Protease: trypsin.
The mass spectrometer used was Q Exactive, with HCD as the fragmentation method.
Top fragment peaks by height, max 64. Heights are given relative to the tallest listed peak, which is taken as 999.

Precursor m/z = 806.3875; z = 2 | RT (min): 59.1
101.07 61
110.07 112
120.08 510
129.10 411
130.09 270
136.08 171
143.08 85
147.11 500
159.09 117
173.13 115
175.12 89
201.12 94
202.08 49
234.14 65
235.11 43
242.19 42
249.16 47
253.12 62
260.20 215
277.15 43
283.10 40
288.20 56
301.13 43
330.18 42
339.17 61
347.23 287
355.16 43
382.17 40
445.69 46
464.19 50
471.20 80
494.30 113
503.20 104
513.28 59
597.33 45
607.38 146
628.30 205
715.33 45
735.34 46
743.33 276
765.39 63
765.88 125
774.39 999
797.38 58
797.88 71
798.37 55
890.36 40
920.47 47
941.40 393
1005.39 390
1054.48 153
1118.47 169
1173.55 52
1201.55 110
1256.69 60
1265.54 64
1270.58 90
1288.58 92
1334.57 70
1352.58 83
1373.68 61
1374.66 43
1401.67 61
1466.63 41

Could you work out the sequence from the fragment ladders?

Precursor m/z 806.3875, charge 2+, neutral mass 1610.760 Da.

Series: y; read from: C-terminus; start: water plus a proton (19.018):
y1 147.11: +128.09 = K
y2 260.20: +113.09 = L/I
y3 347.23: +87.03 = S
y4 494.30: +147.07 = F
y5 607.38: +113.08 = L/I
What is left from the last y ion to MH+: 1004.39 = a gap, left open

b-ion series, N-terminus onward, starting at 1.007 (a proton):
b? 513.28: +512.27 = a gap, left open
b? 628.30: +115.02 = D
b? 743.33: +115.03 = D
b? 890.36: +147.03 = M(+15.99)
b? 1005.39: +115.03 = D
b? 1118.47: +113.08 = L/I
b? 1265.54: +147.07 = F
b? 1352.58: +87.04 = S
Between the last b ion and the whole peptide (MH+ - H2O): 241.18 = a gap that may be K + L/I (this step gives no order)

Result: <gap 512.27>DDM(ox)DLFSLK, incomplete where a mass is shown. Each L may be isoleucine.

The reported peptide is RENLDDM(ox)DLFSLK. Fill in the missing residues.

The gap of 512.27 is RENL, calculated 512.271.
The peptide's calculated mass is 1610.761 Da.

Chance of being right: 0.99
Fragment ions: precursor-CH4SO(2+) = 774.39; imm F = 120.08; y1 = 147.11; y1-H2O = 129.10; b8-CH4SO = 941.40; b8 = 1005.39; y3 = 347.23; b6 = 743.33; y1-NH3 = 130.09; y2 = 260.20; b5 = 628.30; b9 = 1118.47; b9-CH4SO = 1054.48; y5 = 607.38; int(SL-CO) = 173.13; y4 = 494.30; b10-CH4SO = 1201.55; b8(2+) = 503.20; int(SL) = 201.12; b11-CH4SO = 1288.58; b11 = 1352.58; precursor-NH3(2+) = 797.88; b11-H2O = 1334.57; b10 = 1265.54; b12-CH4SO = 1401.67; b4 = 513.28; precursor-H2O(2+) = 797.38; y8-CH4SO = 920.47; b7(2+) = 445.69; a6 = 715.33; int(FS) = 235.11; y2-H2O = 242.19; b7 = 890.36